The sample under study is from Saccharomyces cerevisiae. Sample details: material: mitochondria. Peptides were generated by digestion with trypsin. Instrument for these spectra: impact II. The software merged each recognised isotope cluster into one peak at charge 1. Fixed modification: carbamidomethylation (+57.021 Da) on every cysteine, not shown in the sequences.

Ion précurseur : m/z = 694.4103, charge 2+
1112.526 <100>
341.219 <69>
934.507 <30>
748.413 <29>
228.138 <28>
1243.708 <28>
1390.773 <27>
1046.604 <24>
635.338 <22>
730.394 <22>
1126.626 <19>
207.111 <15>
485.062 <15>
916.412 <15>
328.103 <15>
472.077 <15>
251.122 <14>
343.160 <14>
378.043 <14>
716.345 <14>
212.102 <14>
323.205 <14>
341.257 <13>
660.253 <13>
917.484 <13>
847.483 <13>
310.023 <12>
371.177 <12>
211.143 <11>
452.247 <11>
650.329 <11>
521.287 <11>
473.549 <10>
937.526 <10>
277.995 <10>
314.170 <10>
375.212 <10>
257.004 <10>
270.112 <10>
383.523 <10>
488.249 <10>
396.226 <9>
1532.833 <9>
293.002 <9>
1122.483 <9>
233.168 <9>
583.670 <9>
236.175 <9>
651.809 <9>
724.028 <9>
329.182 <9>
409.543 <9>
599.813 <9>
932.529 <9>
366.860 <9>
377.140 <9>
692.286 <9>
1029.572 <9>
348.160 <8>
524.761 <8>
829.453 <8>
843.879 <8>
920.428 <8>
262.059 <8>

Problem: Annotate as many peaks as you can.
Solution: 228.14 [b2], 323.21 [b3-H2O], 329.18 [internal LNT], 341.22 [b3], 521.29 [y5], 635.34 [y6], 730.39 [y7-H2O], 748.41 [y7], 847.48 [y8], 917.48 [y9-NH3], 934.51 [y9], 1029.57 [y10-H2O]

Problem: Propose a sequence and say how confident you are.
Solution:
* NLILSVLNTTATK (99%)

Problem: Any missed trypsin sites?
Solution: Missed cleavages: none.